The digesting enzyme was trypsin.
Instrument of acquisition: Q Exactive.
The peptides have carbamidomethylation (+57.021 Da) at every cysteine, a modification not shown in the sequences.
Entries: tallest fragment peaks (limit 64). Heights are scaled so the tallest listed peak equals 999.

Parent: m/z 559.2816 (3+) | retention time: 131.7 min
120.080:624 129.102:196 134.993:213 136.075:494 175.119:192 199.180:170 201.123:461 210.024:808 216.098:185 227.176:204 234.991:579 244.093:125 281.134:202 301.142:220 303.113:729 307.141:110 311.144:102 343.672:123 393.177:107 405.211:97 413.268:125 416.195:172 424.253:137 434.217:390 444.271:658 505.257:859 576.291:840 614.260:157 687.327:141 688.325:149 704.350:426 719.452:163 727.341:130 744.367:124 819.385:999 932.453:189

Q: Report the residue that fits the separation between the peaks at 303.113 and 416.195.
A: Peak-to-peak difference 113.082; matches leucine or isoleucine (L/I), residue mass 113.084.

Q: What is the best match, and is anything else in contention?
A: NGMISQILDQAAMQR - confident

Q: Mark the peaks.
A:
175.119  y1
199.180  int IL-CO
201.123  int IS
216.098  int SQ
227.176  int IL
244.093  int DQ
303.113  b3
416.195  b4
434.217  y3
505.257  y4
576.291  y5
614.260  b6-NH3
687.327  y6-NH3
704.350  y6
727.341  b7-NH3
744.367  b7
819.385  y7
932.453  y8

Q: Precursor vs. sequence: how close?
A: Expected m/z 559.2800; deviation +2.9 ppm.

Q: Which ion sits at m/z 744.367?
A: m/z 744.367 is due to b7, that is, the first 7 residues (NGMISQI), charge 1+.

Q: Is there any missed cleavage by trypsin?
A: None were missed.

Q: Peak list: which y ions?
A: y1, y3, y4, y5, y6, y7 and y8.